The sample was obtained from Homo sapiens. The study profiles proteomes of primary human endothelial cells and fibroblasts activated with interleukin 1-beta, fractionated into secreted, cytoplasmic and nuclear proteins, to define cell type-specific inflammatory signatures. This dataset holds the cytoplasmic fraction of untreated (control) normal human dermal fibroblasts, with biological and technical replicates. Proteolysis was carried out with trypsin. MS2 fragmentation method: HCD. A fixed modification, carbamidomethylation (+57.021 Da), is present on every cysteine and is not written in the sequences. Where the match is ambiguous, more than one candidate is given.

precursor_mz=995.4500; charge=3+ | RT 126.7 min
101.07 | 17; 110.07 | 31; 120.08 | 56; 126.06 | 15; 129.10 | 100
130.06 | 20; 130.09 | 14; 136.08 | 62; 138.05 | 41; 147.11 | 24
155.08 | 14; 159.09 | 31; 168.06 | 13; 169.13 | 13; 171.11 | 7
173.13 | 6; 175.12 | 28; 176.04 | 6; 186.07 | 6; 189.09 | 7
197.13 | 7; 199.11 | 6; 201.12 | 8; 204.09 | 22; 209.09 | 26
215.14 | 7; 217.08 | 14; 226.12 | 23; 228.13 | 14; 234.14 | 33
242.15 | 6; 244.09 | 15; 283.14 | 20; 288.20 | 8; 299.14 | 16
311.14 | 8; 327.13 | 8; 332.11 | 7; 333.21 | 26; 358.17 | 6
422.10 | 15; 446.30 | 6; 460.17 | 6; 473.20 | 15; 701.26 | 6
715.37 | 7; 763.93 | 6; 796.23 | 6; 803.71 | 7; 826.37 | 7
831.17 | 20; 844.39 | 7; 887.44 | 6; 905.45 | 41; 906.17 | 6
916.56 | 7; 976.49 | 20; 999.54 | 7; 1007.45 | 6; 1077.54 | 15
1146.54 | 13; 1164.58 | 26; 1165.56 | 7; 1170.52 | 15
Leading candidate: NKDDGKWYYFDDSSVSTASEDQIVSK
Probability: 99%
Other contenders: none in contention
Modified residues: none
Formula: C130H190N32O49
Theoretical neutral mass: 2983.3359 Da
Error: -2.6 ppm
Bond coverage: 13 of 25
Organism: Homo sapiens
Order not fixed by the main ion series: N1-D3, G5-W7, F10-V15, S19-Q22
Ions assigned: 129.10 is y1-H2O+; 136.08 is imm Y; 120.08 is imm F; 905.45 is y8+; 234.14 is y2+; 159.09 is imm W; 1164.58 is y11+; 333.21 is y3+; 147.11 is y1+; 226.12 is b2-NH3+; 976.49 is y9+; 283.14 is int(YF-CO); 101.07 is imm Q; 299.14 is int(YY-CO); 1077.54 is y10+; 473.20 is b4+; 1170.52 is b9+; 244.09 is int(DQ); 130.09 is y1-NH3+; 217.08 is int(SE); 327.13 is int(YY); 311.14 is int(YF); 332.11 is int(SED); 826.37 is b7-H2O+; 844.39 is b7+; 189.09 is int(ST); 215.14 is y4-NH3++; 887.44 is y8-H2O+; 358.17 is b3+; 446.30 is y4+; 242.15 is int(QI); 460.17 is int(SEDQ); 1007.45 is b8+